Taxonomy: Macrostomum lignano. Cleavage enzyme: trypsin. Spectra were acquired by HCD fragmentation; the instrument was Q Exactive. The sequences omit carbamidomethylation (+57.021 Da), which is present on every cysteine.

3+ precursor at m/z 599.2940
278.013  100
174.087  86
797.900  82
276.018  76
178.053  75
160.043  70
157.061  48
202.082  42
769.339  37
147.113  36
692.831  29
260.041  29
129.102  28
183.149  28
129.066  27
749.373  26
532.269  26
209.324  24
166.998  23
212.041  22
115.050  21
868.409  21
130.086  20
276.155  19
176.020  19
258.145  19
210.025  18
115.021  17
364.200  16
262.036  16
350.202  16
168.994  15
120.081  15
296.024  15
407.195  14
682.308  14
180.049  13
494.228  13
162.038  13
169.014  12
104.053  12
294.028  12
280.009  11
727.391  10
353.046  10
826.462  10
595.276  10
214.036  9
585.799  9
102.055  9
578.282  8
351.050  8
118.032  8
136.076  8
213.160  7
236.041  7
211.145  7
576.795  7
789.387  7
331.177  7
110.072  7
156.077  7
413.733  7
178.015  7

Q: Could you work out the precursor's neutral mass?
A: Neutral mass: 1794.860 Da; formula: (m/z − 1.00728) × 3.

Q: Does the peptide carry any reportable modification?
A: None to report.

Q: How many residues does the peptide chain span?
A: A total of 16 residues.

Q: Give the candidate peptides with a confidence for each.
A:
1) NSPICRTVVSSTSMEK - 99%

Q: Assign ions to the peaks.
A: imm E at 102.055, imm M at 104.053, y1-H2O at 129.102, y1-NH3 at 130.086, y1 at 147.113, a2 at 174.087, b2 at 202.082, y2-H2O at 258.145, y2 at 276.155, y3 at 407.195, y4 at 494.228, y14^3+ at 532.269, y5 at 595.276, y6 at 682.308, y12^2+ at 692.831, int PICRTV at 727.391, y13^2+ at 749.373, y7 at 769.339, y14-NH3^2+ at 789.387, y14^2+ at 797.900, y8 at 868.409